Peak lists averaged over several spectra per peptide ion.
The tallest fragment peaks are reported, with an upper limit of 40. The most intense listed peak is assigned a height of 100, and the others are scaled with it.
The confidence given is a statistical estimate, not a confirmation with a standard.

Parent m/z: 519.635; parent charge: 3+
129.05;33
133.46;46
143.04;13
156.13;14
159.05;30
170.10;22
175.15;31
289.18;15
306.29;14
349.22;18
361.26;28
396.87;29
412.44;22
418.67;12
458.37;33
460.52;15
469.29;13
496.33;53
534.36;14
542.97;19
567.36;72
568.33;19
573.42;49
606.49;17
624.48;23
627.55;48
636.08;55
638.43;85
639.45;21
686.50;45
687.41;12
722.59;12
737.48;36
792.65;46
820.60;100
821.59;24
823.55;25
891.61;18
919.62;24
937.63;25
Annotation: 175.15: y1 +R | 349.22: y3 +SS | 496.33: y4 +F | 567.36: y5 +A | 638.43: y6 +A | 737.48: y7 +V | 418.67: y8^2 +V | 722.59: y14^2 | 624.48: b6 | 361.26: b7^2 +P | 820.60: b8 +V | 919.62: b9 +V | 460.52: b9^2 | 606.49: b6-18 | 568.33: y5 isotope | 639.45: y6 isotope | 821.59: b8 isotope
Call: LGIRPSPVVAAFSSR
ID confidence: 99%
Mods: none | Elemental formula: C70H117N21O19 | Calculated mass: 1555.8835 Da | Share of listed intensity explained: 48% | Stretches of unproven order: G2-S6

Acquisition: This sample is of Zea mays origin. MS2 fragmentation method: HCD. Low-resolution MS/MS; allow 0.5 m/z on fragment masses.